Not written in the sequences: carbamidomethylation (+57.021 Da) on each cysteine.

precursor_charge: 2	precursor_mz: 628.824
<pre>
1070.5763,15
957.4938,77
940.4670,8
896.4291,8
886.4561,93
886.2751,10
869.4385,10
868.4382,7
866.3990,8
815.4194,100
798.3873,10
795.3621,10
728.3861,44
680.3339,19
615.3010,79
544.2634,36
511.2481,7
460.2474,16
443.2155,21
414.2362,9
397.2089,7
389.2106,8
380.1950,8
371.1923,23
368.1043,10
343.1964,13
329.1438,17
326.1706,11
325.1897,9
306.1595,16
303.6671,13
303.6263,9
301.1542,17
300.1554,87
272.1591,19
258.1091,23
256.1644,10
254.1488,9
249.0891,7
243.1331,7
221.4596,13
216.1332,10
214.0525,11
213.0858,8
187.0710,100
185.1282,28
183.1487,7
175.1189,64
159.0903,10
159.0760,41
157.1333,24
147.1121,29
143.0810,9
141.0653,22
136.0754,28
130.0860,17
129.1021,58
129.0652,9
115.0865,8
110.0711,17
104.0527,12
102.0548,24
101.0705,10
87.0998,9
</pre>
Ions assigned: imm. E (102.0548), imm. M (104.0527), imm. H (110.0711), internal AA-28 (115.0865), internal AA (143.0810), internal IA-28 (157.1333), a(2) (159.0760), y(1) (175.1189), internal IA (185.1282), b(2) (187.0710), internal EI (243.1331), internal IAA (256.1644), a(3) (272.1591), b(3) (300.1554), y(2) (306.1595), a(4) (343.1964), b(4) (371.1923), y(3) (443.2155), b(6)-18 (511.2481), y(4) (544.2634), y(5) (615.3010), y(6) (728.3861), y(7)-17 (798.3873), y(7) (815.4194), y(8)-18 (868.4382), y(8) (886.4561), y(9)-17 (940.4670), y(9) (957.4938), y(10) (1070.5763)
Best match: GEIAASIATHMR
Assignment confidence: near certain
Runners-up: none
Molecular formula: C52H89N17O17S | Calculated mass: 1255.6343 Da | Bonds covered: 10 of 11 | From protein: Protein SCO1 homolog, mitochondrial (SCO1, O75880) | Protein positions: 284-295 | Taxon: Homo sapiens | Observed mass: 1255.633 Da | Order taken from the database: G1-E2

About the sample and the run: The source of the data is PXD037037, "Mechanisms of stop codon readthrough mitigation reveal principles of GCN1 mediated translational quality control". The study covers Caenorhabditis elegans and Homo sapiens. Proteolytic enzyme: trypsin. The peptide ions were fragmented by HCD; the mass spectrometer was Q Exactive HF.